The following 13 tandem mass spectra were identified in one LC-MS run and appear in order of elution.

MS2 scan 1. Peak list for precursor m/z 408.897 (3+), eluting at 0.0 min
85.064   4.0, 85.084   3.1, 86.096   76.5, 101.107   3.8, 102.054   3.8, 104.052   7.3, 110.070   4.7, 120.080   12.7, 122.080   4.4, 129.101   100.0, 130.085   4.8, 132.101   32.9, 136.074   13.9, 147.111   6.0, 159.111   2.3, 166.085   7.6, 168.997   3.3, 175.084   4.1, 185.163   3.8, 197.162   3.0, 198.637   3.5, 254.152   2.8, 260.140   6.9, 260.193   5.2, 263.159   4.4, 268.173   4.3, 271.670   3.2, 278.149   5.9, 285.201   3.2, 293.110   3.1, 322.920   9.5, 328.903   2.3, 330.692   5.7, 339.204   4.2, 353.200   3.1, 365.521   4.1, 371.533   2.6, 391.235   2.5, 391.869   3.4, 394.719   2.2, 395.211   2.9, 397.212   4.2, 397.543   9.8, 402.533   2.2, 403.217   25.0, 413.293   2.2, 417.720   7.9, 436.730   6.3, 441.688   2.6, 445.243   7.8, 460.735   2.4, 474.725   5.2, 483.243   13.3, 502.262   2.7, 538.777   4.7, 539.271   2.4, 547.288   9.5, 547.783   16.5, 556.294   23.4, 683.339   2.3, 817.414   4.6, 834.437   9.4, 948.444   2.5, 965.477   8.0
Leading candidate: KRKEYEMKL (prob. 99%)
From protein: Alpha-2-macroglobulin (A2M, P01023)
Ion assignments:
immonium L/I	86.096
a1	101.107
immonium E	102.054
immonium M	104.052
y1	132.101
immonium Y	136.074
b3-NH3++	198.637
int(MK)	260.140
y2	260.193
b4-NH3++	263.159
b2-NH3	268.173
b4++	271.670
b2	285.201
int(EY)	293.110
b5++	353.200
y3	391.235
p-NH3+++	403.217
b3	413.293
b6++	417.720
b7-NH3++	474.725
b7++	483.243
y4-H2O	502.262
b8-NH3++	538.777
b8++	547.288
y5	683.339
b6-NH3	817.414
b6	834.437
b7-NH3	948.444
b7	965.477

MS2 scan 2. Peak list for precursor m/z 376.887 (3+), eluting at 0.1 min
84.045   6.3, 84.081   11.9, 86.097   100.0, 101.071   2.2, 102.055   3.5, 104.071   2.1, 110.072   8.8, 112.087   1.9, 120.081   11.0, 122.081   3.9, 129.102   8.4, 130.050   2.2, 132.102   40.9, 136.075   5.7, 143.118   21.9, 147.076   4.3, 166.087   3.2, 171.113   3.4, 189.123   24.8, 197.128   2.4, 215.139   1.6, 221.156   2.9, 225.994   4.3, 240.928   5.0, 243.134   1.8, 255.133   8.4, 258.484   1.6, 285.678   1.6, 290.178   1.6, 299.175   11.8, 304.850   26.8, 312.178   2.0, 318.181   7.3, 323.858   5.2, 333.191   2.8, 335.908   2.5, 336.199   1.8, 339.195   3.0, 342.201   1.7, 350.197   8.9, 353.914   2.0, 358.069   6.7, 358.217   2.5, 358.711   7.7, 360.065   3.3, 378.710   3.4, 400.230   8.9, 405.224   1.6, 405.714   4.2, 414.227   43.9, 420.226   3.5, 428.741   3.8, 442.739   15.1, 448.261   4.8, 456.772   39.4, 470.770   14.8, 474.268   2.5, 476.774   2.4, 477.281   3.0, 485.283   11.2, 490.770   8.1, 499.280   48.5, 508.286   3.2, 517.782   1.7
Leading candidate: RRKEEQIGL (prob. 99%)
From protein: B-cell CLL/lymphoma 9-like protein (BCL9L, Q86UU0)
Ion assignments:
immonium E-H2O	84.045
immonium K-NH3	84.081
immonium L/I	86.097
immonium Q	101.071
immonium E	102.055
immonium R-NH3	112.087
y1	132.102
y2-H2O	171.113
y2	189.123
b3++	221.156
b4++	285.678
b5++	350.197
b6-H2O++	405.224
b6-NH3++	405.714
b6++	414.227
b7++	470.770
b8-NH3++	490.770
b8++	499.280

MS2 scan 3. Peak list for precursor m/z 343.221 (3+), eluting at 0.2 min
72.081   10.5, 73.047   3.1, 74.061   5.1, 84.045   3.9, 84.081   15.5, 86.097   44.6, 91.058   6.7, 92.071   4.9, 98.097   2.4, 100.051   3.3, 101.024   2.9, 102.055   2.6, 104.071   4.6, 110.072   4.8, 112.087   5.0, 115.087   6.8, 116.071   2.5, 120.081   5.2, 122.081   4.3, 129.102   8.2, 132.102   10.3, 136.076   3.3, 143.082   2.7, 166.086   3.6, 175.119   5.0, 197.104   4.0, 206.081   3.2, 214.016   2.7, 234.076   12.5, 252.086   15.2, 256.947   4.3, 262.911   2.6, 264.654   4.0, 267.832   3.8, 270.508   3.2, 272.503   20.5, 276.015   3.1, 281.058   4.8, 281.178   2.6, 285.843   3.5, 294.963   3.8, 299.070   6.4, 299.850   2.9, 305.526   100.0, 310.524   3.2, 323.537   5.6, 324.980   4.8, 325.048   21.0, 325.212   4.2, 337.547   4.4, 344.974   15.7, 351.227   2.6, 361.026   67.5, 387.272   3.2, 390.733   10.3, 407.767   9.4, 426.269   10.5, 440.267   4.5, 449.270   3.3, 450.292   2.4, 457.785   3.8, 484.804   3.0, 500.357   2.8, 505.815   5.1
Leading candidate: GRTGRIRVL (prob. 95%)
From protein: Dystrophin (DMD, P11532)
Ion assignments:
immonium V	72.081
immonium T	74.061
immonium L/I	86.097
immonium R-NH3	112.087
y1	132.102
b2-NH3	197.104
b5++	264.654
p-NH3+++	337.547
y3	387.272
b7-NH3++	390.733
y7++	407.767
b8-NH3++	440.267
y4	500.357

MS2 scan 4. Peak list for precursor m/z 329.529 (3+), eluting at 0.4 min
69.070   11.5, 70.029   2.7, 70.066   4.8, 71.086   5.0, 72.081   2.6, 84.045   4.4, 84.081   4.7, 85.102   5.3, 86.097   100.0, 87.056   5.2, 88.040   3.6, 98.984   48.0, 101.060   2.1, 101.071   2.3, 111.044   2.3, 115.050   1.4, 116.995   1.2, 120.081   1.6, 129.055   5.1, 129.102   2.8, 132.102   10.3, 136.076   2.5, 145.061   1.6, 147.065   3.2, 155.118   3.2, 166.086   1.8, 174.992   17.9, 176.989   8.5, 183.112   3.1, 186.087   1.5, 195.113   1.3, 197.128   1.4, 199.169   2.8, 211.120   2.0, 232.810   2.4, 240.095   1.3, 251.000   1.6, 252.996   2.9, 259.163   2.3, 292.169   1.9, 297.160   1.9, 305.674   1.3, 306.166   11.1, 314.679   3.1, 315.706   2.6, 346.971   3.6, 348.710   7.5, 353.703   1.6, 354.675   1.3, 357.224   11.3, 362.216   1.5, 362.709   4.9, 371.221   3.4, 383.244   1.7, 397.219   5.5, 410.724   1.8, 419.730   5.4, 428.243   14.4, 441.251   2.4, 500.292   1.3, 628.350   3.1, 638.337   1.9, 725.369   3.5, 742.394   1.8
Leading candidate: ARKSGQLNL (prob. 90%)
From protein: Leucine-rich repeat-containing protein 40 (LRRC40, Q9H9A6)
Ion assignments:
immonium Q-NH3	84.045
immonium K-NH3	84.081
immonium L/I	86.097
immonium N	87.056
immonium Q	101.071
y1	132.102
int(SG)	145.061
int(GQ)	186.087
b2-NH3	211.120
b6-H2O++	305.674
b6-NH3++	306.166
b6++	314.679
b7-H2O++	362.216
b7-NH3++	362.709
b7++	371.221
b8-NH3++	419.730
b8++	428.243
b5	500.292
b6	628.350

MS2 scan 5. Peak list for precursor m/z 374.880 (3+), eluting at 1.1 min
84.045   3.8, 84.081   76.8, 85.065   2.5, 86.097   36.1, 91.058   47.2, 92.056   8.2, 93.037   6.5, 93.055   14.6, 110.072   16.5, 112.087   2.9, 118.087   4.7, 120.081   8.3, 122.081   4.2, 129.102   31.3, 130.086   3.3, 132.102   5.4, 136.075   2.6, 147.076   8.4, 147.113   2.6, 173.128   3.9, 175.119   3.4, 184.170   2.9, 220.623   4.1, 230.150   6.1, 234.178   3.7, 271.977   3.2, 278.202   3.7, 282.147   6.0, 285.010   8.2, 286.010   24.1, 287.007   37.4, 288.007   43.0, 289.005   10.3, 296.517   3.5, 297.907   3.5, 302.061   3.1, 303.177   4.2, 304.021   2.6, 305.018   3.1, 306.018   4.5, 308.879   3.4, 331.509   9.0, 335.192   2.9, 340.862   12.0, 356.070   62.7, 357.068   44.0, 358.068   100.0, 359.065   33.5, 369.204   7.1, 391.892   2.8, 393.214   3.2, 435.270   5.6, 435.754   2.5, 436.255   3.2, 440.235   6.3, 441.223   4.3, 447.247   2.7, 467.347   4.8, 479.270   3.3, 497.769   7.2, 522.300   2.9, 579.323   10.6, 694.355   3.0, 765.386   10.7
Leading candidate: KTKADGSFRL (prob. 90%)
Ion assignments:
immonium K-NH3	84.081
immonium L/I	86.097
immonium R-NH3	112.087
immonium F	120.081
y1	132.102
b2	230.150
p-NH3+++	369.204
y3	435.270
y8++	447.247
y9++	497.769
y4	522.300
y5	579.323
y6	694.355
y7	765.386

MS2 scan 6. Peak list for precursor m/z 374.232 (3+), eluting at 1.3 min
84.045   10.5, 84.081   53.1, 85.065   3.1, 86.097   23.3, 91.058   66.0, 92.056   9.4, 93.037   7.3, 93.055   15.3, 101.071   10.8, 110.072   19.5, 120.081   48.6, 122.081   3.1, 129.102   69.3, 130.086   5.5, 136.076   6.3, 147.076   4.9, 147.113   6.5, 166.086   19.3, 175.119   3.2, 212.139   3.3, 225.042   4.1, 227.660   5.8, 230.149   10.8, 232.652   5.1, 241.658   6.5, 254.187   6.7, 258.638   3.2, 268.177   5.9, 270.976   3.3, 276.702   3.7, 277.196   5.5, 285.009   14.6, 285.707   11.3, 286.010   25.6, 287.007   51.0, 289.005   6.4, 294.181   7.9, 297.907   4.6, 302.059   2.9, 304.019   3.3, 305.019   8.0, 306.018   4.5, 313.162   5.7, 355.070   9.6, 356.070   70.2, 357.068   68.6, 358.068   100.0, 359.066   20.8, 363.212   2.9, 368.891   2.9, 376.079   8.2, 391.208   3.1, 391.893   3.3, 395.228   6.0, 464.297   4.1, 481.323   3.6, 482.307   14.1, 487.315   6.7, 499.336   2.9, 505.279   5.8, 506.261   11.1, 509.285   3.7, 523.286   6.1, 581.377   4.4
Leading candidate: KRLTVQTKF (prob. 99%)
From protein: Spectrin beta chain, non-erythrocytic 1 (SPTBN1, Q01082)
Ion assignments:
immonium Q-NH3	84.045
immonium K-NH3	84.081
immonium L/I	86.097
immonium Q	101.071
immonium F	120.081
y1	166.086
b4-NH3++	241.658
b2-NH3	268.177
y2	294.181
y3	395.228
b4-H2O	481.323
b4-NH3	482.307
b4	499.336
y4-H2O	505.279
y4-NH3	506.261
y4	523.286
b5-NH3	581.377

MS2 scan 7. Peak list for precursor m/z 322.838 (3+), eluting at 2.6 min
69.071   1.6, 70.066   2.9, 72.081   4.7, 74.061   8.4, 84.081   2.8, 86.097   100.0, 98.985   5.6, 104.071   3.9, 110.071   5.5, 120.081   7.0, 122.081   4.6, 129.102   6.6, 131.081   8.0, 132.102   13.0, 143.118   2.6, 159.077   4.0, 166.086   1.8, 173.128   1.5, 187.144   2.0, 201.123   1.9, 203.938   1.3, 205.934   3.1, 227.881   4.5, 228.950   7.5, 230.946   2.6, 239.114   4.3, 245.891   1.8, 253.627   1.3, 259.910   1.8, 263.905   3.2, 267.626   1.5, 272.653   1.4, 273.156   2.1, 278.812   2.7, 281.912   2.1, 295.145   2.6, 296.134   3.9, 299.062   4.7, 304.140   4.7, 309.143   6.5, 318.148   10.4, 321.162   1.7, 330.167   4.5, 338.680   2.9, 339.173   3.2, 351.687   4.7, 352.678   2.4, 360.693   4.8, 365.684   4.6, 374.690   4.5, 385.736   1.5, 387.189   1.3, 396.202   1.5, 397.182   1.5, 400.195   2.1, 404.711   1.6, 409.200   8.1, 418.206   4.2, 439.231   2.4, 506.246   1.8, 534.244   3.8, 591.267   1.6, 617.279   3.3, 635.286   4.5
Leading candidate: SAHTHTLSL (prob. 99%)
From protein: Laminin subunit beta-2 (LAMB2, P55268)
Ion assignments:
immonium T	74.061
immonium L/I	86.097
immonium H	110.071
a2	131.081
y1	132.102
b2	159.077
y2-H2O	201.123
int(HT)	239.114
b5++	267.626
b3	296.134
b6-H2O++	309.143
b6++	318.148
b7-H2O++	365.684
b7++	374.690
b4	397.182
b8-H2O++	409.200
b8++	418.206
int(HTLS)	439.231
a5	506.246
b5	534.244
b6-H2O	617.279
b6	635.286

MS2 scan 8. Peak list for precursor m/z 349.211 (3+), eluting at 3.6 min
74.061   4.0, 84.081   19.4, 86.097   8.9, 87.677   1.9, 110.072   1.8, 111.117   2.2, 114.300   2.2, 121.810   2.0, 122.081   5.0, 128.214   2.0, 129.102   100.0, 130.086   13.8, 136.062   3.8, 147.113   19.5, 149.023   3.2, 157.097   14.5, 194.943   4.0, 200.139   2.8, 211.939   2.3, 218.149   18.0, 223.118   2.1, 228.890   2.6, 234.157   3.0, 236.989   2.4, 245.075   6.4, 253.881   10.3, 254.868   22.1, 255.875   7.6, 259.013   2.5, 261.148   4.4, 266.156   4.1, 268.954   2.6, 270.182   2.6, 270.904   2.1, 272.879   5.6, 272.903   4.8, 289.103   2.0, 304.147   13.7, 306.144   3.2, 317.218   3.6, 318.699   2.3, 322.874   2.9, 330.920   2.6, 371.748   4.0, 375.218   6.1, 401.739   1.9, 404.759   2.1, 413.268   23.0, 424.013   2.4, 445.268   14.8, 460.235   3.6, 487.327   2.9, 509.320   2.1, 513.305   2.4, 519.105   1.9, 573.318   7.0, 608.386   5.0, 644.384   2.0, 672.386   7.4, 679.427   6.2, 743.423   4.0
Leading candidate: GVM[Oxidation]RVGLVAK (prob. 99%)
From protein: Interleukin enhancer-binding factor 3 (ILF3, Q12906)
Ion assignments:
y1++	74.061
immonium K-NH3	84.081
immonium L/I	86.097
a2	129.102
y1-NH3	130.086
y1	147.113
b2	157.097
y2-H2O	200.139
y2	218.149
int(VGL)	270.182
y3	317.218
y7++	371.748
y4-NH3	413.268
y8++	445.268
b4	460.235
y5	487.327

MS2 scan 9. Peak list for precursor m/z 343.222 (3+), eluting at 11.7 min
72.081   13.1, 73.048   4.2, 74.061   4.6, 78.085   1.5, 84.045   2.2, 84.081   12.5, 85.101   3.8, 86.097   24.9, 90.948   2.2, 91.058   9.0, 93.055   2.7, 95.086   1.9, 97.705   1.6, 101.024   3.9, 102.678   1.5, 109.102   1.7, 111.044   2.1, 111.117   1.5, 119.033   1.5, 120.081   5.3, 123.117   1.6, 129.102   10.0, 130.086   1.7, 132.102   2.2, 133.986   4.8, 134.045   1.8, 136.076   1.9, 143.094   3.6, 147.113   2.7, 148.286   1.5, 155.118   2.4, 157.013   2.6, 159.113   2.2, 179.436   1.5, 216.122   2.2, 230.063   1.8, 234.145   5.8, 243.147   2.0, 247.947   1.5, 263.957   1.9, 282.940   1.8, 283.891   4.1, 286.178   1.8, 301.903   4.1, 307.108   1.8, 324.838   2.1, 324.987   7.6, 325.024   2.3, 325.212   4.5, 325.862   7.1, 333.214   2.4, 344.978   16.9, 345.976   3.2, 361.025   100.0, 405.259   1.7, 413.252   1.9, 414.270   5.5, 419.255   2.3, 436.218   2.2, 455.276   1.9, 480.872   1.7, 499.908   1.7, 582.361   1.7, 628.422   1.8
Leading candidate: KTIAPALVSK (prob. 95%)
From protein: Alpha-enolase (ENO1, P06733)
Ion assignments:
immonium V	72.081
y1++	74.061
immonium K-NH3	84.081
immonium L/I	86.097
y1-H2O	129.102
y1-NH3	130.086
y1	147.113
y2	234.145
y3	333.214
b4	414.270
b6	582.361

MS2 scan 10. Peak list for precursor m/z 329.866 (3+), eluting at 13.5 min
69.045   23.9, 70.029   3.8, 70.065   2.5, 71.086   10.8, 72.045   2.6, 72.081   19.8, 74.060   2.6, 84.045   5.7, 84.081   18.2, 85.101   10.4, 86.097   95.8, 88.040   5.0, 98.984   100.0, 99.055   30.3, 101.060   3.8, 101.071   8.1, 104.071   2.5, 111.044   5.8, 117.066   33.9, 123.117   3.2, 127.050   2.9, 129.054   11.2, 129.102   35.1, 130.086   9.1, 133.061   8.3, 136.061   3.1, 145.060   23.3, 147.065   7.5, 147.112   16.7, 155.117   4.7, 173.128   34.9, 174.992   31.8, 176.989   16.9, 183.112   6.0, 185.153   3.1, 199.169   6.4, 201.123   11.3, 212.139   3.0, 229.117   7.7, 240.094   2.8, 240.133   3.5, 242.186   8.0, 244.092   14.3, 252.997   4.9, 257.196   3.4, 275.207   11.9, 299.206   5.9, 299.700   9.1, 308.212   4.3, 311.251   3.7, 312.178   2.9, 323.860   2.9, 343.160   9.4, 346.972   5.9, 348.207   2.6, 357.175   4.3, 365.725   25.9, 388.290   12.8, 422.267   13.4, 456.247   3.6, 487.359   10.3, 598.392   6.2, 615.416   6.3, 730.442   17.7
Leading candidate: GSLDQVLKK (prob. 99%)
From protein: Dual specificity mitogen-activated protein kinase kinase 1 (MAP2K1, Q02750)
Ion assignments:
immonium V	72.081
y1++	74.060
immonium Q-NH3	84.045
immonium K-NH3	84.081
immonium L/I	86.097
immonium D	88.040
immonium Q	101.071
a2	117.066
b2-H2O	127.050
y1-H2O	129.102
y1-NH3	130.086
b2	145.060
y1	147.112
b3-H2O	240.133
y2-H2O	257.196
y2	275.207
y5-NH3++	299.700
y5++	308.212
p-H2O+++	323.860
int(DQV)	343.160
int(LDQ)	357.175
y6++	365.725
y3	388.290
y7++	422.267
int(LDQV)	456.247
y4	487.359
y5-NH3	598.392
y5	615.416
y6	730.442

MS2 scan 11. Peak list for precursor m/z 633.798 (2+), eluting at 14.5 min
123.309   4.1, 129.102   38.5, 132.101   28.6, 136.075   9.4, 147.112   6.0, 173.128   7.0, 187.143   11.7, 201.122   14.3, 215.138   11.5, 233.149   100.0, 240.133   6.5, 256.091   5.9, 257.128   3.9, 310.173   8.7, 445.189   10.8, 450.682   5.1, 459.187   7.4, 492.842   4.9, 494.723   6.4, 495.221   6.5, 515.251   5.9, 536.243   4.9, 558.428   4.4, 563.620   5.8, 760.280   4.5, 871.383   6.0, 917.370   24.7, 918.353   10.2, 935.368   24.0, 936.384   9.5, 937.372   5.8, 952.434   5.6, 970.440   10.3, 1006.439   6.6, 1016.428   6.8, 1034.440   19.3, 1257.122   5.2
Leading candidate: KEEQM[Oxidation]DGTVTL (prob. 90%)
From protein: DNA damage-binding protein 1 (DDB1, Q16531)
Ion assignments:
y1	132.101
int(TV-CO)	173.128
int(TV)	201.122
y2-H2O	215.138
y2	233.149
b2-H2O	240.133
b8-H2O++	459.187
b4	515.251
b6-NH3	760.280
b8-H2O	917.370
b8-NH3	918.353
b8	935.368
b9-CH4SO	970.440
b9-H2O	1016.428
b9	1034.440

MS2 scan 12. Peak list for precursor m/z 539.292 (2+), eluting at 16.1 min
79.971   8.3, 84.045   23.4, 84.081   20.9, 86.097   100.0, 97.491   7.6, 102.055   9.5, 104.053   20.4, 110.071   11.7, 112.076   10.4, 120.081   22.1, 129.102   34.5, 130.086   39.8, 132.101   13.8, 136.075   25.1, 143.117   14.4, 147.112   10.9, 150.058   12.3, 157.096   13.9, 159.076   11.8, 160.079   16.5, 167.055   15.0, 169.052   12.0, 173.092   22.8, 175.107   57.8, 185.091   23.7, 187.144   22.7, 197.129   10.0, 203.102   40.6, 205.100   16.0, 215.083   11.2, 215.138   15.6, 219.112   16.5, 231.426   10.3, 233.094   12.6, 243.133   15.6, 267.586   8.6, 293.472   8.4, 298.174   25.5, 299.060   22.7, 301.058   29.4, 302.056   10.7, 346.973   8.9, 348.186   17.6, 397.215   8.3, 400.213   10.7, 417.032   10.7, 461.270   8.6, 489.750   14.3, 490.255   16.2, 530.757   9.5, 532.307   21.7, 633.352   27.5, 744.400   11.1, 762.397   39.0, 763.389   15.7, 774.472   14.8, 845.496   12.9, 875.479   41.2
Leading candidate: TTLETALNSK (prob. 99%)
From protein: SWI/SNF-related matrix-associated actin-dependent regulator of chromatin subfamily A member 2 (SMARCA2, P51531)
Ion assignments:
immonium E-H2O	84.045
immonium K-NH3	84.081
immonium L/I	86.097
immonium E	102.055
y1-H2O	129.102
y1-NH3	130.086
y1	147.112
int(TA)	173.092
a2	175.107
b2-H2O	185.091
int(TL-CO)	187.144
int(TL-H2O)	197.129
b2	203.102
int(TL)	215.138
int(LE)	243.133
b3-H2O	298.174
y3	348.186
y4	461.270
y5	532.307
y6	633.352
y7	762.397
y8	875.479

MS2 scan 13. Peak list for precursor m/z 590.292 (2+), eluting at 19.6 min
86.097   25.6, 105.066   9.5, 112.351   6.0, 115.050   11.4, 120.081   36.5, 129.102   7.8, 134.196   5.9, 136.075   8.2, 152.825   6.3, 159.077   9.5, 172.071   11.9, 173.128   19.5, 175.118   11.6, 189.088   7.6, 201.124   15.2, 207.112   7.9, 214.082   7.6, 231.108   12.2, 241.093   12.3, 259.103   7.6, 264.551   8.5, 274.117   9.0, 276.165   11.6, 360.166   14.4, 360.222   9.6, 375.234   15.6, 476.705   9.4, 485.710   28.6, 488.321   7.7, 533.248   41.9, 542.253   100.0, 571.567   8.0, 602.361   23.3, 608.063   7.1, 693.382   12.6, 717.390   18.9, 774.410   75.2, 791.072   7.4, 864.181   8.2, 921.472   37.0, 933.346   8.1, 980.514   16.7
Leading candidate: GGGSFGDNLVTR (prob. 99%)
From protein: Prelamin-A/C (LMNA, P02545)
Ion assignments:
immonium L/I	86.097
b2	115.050
immonium F	120.081
b3	172.071
int(VT-CO)	173.128
y1	175.118
int(VT)	201.124
a4	231.108
b4-H2O	241.093
b4	259.103
y2	276.165
y3	375.234
y4	488.321
y5	602.361
y6	717.390
y7	774.410
y8	921.472

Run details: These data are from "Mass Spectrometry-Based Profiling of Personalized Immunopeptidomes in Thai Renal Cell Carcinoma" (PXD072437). The specimen is from Homo sapiens. Sample conditions: material: kidney tumour tissue; clinical group: renal cell carcinoma; extract: HLA class I immunopeptides (W6/32 immunoprecipitation); fraction: 1. Prep note: protease digestion skipped. Mass spectrometer used: Q Exactive HF.